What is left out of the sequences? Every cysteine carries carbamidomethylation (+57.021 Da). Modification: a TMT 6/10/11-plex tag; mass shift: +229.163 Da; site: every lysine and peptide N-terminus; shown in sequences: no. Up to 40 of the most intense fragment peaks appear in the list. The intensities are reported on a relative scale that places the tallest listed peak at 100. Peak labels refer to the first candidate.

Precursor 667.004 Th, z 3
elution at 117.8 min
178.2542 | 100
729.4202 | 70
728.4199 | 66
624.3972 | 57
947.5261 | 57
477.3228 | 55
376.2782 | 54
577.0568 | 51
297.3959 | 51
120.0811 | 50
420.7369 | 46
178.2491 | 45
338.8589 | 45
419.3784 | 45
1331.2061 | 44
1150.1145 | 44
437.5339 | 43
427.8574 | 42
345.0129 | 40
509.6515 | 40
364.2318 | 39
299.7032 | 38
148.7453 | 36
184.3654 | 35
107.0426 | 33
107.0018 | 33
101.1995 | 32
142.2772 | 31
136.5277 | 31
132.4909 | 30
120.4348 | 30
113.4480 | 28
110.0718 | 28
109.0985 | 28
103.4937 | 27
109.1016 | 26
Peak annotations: none
Putative peptide: none found

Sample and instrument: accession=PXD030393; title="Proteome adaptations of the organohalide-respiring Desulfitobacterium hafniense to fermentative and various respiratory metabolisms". Sample origin: Desulfitobacterium hafniense DCB-2. Recorded for this sample: strain: DCB-2; material: cells; extract: OFF-Gel peptide fraction; fraction: 04. Cleaved with trypsin. For these measurements the instrument was Orbitrap Fusion Lumos and fragmentation was done by HCD.